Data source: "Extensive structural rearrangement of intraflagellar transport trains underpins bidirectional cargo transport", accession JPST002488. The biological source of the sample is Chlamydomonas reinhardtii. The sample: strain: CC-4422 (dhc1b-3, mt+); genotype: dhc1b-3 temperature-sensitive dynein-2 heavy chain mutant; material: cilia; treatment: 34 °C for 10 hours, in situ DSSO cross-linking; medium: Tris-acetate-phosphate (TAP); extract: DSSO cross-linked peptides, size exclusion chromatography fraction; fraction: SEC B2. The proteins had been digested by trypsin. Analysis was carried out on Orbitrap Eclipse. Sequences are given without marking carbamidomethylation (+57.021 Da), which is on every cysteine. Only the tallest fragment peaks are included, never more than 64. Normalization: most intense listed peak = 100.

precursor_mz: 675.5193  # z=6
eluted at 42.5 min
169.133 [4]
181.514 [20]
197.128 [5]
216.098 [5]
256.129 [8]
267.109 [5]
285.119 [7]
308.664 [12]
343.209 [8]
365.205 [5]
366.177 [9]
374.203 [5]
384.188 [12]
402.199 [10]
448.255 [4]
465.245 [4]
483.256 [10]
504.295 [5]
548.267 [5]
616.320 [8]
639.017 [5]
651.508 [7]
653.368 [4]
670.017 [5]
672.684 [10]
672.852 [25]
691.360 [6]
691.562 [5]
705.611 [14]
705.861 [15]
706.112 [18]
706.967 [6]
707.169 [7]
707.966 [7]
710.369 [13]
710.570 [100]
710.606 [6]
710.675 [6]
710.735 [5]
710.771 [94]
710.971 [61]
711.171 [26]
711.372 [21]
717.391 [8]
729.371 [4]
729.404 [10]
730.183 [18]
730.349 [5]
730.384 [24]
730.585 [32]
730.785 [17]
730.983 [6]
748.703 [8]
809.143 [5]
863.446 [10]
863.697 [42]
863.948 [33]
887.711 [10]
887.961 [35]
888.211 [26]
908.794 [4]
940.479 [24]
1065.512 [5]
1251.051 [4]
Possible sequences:
  AGSSVVPPGNIHLPGWSQDVHHEVELAVELGHDLKPAR [low]
Measured neutral mass: 4047.072 Da
Peak labels: 216.098 (b3); 285.119 (b4-H2O); 343.209 (y3); 374.203 (a5); 384.188 (b5-H2O); 402.199 (b5); 483.256 (b6-H2O); 653.368 (y12²⁺); 672.684 (prec-NH3⁶⁺); 672.852 (prec-NH3⁶⁺+i); 940.479 (y25³⁺)